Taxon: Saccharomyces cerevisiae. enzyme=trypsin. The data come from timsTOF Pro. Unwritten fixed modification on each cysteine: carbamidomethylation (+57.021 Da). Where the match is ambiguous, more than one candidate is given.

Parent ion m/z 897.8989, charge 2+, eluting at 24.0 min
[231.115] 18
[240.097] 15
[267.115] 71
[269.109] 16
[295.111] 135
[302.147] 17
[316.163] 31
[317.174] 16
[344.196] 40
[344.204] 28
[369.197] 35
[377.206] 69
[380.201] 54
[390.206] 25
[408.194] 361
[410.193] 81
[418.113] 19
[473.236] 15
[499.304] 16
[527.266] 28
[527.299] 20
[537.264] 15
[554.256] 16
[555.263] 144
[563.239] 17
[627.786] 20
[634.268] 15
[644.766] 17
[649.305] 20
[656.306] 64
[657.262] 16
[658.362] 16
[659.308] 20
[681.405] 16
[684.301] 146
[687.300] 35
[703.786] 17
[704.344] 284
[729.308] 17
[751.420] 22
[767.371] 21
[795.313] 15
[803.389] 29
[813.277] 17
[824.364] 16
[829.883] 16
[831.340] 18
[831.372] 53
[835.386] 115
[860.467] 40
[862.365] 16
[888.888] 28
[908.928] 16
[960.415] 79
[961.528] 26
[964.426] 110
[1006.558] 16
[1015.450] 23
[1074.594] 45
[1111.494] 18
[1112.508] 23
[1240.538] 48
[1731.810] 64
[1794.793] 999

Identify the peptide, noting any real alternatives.
1. M[+15.9949]FLFEFEMPTETEK - 99%

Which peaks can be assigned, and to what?
267.115  a2
295.111  b2
344.196  b3-CH4SO
377.206  y3
380.201  a3
408.194  b3
527.266  a4
555.263  b4
656.306  a5
684.301  b5
704.344  y6
767.371  b6-CH4SO
831.372  b6
835.386  y7
888.888  parent-H2O²⁺
960.415  b7
964.426  y8
1111.494  y9
1240.538  y10
1794.793  parent

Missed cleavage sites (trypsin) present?
No.

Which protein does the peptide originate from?
Probable circularly permuted 1,3-beta-glucanase YJL171C (TOH1, P46992), residues 205 to 218.

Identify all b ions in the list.
b2, b3, b4, b5, b6 and b7.